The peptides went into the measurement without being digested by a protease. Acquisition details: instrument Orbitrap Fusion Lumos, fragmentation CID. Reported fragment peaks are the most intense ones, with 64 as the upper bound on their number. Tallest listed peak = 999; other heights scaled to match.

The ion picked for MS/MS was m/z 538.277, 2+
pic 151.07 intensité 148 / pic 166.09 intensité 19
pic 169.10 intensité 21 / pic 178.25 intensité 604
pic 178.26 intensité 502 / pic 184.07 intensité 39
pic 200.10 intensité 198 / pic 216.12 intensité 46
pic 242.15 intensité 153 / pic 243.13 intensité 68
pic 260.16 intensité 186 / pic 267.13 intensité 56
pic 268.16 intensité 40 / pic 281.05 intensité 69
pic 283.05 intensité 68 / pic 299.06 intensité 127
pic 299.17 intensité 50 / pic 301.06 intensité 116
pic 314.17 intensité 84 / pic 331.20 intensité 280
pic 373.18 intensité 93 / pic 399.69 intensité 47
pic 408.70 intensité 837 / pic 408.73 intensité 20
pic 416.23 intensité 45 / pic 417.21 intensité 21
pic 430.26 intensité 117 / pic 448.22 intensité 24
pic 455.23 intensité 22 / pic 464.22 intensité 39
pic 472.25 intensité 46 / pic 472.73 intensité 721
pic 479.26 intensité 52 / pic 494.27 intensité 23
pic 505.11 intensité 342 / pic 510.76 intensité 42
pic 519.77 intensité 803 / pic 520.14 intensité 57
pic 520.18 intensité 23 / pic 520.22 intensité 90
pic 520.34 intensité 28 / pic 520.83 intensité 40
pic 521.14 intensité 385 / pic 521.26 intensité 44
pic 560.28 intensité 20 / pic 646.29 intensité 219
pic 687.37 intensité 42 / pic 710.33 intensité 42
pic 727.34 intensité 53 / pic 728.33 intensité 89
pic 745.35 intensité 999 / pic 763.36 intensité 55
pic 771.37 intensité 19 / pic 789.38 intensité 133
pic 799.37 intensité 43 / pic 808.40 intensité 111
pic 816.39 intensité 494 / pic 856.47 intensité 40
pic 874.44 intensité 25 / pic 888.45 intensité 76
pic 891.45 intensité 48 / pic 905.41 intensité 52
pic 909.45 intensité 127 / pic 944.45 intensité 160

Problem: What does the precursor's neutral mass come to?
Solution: It comes to 1074.539 Da, via (m/z − 1.00728) × 2.

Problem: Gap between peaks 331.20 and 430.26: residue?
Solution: The difference is 99.06, which corresponds to valine (V), residue mass 99.07.

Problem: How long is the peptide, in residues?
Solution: The peptide is 9 residues long.

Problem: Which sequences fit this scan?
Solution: QLM[Oxidation]EQVAQL [high, 99%]

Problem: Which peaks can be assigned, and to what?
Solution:
y2 +QL: 260.16
y3 +A: 331.20
y4 +V: 430.26
y6 +EQ: 687.37
b2 +QL: 242.15
b5 +M[Oxidation]EQ: 646.29
b6 +V: 745.35
b7 +A: 816.39
b8 +Q: 944.45
y2-NH3: 243.13
y3-NH3: 314.17
b6-H2O: 727.34
b6-NH3: 728.33
b7-NH3: 799.37
internal QVA: 299.17

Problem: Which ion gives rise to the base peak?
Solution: The peak at m/z 745.35 belongs to b6, i.e. the first 6 residues (QLMEQV), charge 1+.